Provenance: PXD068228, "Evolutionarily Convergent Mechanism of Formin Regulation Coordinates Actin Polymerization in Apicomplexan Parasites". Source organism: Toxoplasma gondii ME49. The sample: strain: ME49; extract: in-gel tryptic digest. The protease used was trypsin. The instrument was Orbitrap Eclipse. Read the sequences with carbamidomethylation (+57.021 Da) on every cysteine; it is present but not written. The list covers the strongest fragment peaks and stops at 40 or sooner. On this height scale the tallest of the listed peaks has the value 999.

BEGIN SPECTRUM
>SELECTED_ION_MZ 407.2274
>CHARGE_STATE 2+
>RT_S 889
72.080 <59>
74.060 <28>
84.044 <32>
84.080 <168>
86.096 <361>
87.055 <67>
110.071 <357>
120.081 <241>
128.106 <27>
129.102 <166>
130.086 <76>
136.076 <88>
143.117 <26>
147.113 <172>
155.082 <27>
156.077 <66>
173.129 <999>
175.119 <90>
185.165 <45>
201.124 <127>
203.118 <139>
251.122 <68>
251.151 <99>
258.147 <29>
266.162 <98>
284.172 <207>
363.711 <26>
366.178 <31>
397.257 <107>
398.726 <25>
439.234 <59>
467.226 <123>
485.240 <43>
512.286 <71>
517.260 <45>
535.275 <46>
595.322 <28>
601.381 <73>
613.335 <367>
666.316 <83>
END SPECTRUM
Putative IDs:
- SLTDIHK, probability 99%
Modified residues: none | Formula: C35H60N10O12 | Theoretical neutral mass: 812.4392 Da | Error: +1.3 ppm | Matched intensity: 72% | Protein: Rhoptry protein ROP15 (ROP15, S8GHP7) | Neutral mass: 812.440 Da | Residues whose order the peaks leave open: none
Fragment assignments:
74.060: Imm-T
84.080: Imm-K-NH3
86.096: Imm-L/I
110.071: Imm-H
129.102: y1-H2O
130.086: y1-NH3
147.113: y1
173.129: a2
201.124: b2
251.151: internal-IH
266.162: y2-H2O
284.172: y2
363.711: y6 2+
366.178: internal-DIH
397.257: y3
467.226: internal-TDIH
512.286: y4
595.322: y5-H2O
613.335: y5